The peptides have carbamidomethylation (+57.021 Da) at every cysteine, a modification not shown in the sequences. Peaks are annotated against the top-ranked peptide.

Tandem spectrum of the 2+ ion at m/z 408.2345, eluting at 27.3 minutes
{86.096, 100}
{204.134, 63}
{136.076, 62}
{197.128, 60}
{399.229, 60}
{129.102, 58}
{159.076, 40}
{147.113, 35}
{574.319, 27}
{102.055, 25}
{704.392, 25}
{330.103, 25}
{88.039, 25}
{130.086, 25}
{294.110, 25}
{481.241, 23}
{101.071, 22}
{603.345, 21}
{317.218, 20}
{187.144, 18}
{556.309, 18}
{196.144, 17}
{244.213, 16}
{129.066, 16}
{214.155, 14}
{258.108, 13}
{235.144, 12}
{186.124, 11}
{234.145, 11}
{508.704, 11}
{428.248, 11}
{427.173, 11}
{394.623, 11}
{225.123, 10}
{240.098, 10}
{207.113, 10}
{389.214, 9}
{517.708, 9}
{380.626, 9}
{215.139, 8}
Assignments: y1 = 147.113; y2 = 204.134; y3 = 317.218; y5 = 574.319; y1-H2O = 129.102; y1-NH3 = 130.086; y2-H2O = 186.124; y4-NH3 = 428.248; y5-H2O = 556.309; b2-NH3 = 225.123; b4-H2O = 481.241; a1 = 101.071; a2 = 214.155; precursor-H2O^2 = 399.229; int(EQ-H2O) = 240.098; int(EQ) = 258.108; immonium L/I = 86.096; immonium E = 102.055
Sequence: QIEQIGK [confident]
Theoretical neutral mass: 814.4549 Da
Precursor mass error: -0.5 ppm
Matched intensity: 55%
Protein match: Actin, putative (EHI_008780, C4M0P2)
Protein positions: 277-283
Organism: Entamoeba histolytica
Measured neutral mass: 814.454 Da
Stretches of unproven order: Q1-I2, E3-Q4

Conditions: Species of origin: Entamoeba histolytica HM-1:IMSS. The study asks which proteins bind the Rho small GTPase EhRacM, a negative regulator of macropinocytosis in Entamoeba histolytica. HA-tagged EhRacM and an empty HA vector (mock) were expressed in trophozoites, crosslinked, and immunoprecipitated with anti-HA. Three independent co-IP pairs were analysed by shotgun proteomics. Sample details: strain: HM-1:IMSS; material: trophozoites; genotype: HA-EhRacM overexpression; treatment: DSP crosslinking; medium: BIS medium; extract: anti-HA co-immunoprecipitation eluate. The digestion used trypsin. Instrument used: Orbitrap Fusion Lumos.